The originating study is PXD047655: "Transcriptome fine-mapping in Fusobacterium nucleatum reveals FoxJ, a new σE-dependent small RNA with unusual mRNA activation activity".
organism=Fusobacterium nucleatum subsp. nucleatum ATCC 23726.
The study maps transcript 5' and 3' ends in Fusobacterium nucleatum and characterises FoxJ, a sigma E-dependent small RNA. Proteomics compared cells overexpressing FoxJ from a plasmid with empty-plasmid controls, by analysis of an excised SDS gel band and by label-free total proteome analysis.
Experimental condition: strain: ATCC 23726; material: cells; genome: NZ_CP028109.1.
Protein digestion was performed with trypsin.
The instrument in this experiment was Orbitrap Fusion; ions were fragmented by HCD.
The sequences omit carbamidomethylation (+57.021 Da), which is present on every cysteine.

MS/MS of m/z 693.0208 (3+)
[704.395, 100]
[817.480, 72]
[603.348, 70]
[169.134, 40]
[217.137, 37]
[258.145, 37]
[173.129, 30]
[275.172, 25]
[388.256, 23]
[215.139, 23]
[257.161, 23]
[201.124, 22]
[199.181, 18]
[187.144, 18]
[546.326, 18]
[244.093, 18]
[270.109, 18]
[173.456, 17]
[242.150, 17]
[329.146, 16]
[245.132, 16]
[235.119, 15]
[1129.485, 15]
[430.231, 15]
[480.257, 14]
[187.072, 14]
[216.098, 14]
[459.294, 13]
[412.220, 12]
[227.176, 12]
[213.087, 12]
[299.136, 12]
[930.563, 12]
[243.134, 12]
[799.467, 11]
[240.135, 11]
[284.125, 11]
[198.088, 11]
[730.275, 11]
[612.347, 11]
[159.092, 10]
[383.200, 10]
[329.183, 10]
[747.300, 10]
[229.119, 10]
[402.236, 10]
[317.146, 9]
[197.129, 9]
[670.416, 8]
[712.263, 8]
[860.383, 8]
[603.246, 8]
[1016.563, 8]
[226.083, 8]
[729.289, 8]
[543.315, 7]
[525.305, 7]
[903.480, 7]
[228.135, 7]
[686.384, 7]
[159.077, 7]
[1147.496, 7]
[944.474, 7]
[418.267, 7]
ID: LMNEDGSLGETLLTGSALQK
Confidence in the match: 0.99
Next best: none close
Precursor error: -0.2 ppm; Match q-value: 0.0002; Protein match: Protein translocase subunit SecD (secD, D5RBP1); Organism: Fusobacterium nucleatum; Precursor neutral mass: 2076.041 Da
Interpreted peaks:
704.395: y7
817.480: y8
603.348: y6
217.137: a2
258.145: y2-17
173.129: SL-28 internal
275.172: y2
388.256: y3
215.139: TL internal
257.161: y2-18
201.124: SL internal
199.181: LL-28 internal
187.144: TL-28 internal
546.326: y5
244.093: NE internal
242.150: LQ internal
245.132: b2
1129.485: b11-18
187.072: GE internal
216.098: GSA internal
459.294: y4
227.176: LL internal
930.563: y9
799.467: y8-18
198.088: GSA-18 internal
730.275: b7-17
329.183: GSAL internal
747.300: b7
317.146: TGSA internal
197.129: TL-18 internal
860.383: b8
603.246: b5
226.083: NE-18 internal
729.289: b7-18
686.384: y7-18
159.077: TG internal
1147.496: b11